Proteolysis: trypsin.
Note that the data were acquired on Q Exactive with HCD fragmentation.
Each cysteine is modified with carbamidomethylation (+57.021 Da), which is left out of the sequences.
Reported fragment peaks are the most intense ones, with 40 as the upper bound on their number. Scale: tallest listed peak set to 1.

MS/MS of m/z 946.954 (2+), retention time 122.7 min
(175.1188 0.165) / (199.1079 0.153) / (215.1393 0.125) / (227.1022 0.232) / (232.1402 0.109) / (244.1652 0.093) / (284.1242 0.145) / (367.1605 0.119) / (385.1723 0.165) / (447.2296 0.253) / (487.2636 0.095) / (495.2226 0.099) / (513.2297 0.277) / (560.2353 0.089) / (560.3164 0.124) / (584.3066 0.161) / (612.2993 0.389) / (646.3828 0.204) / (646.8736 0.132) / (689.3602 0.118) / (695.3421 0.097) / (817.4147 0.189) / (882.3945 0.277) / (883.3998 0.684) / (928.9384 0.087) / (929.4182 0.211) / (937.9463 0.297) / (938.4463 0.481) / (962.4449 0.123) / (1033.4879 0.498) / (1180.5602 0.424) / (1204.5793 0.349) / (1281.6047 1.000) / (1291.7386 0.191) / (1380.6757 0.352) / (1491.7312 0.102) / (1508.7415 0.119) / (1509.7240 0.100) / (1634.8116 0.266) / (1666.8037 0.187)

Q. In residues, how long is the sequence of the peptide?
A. Peptide length = 17 residues.

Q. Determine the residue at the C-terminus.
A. That is arginine (R).

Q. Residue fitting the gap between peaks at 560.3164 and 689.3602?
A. Gap of 129.0438 observed, consistent with residue mass 129.0426 for glutamate (E).

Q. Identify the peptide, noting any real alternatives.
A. PEGTQVTFSEQEINTGR, very strong, 99%

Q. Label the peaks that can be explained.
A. {"1281.6047": "y11", "1033.4879": "y9", "938.4463": "precursor-NH3++", "1180.5602": "y10", "612.2993": "b6", "1380.6757": "y12", "937.9463": "precursor-H2O++", "513.2297": "b5", "447.2296": "y4", "227.1022": "b2", "817.4147": "y7", "1666.8037": "y15", "175.1188": "y1", "385.1723": "b4", "584.3066": "a6", "199.1079": "a2", "284.1242": "b3", "560.3164": "y5", "1508.7415": "y13", "367.1605": "b4-H2O", "689.3602": "y6", "232.1402": "y2", "495.2226": "b5-H2O", "695.3421": "b7-H2O"}

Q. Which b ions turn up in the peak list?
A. b2, b3, b4, b5 and b6.

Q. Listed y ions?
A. y1, y2, y4, y5, y6, y7, y9, y10, y11, y12, y13 and y15.

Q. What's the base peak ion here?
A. The ion at m/z 1281.6047 is y11, corresponding to the last 11 residues (TFSEQEINTGR), charge 1+.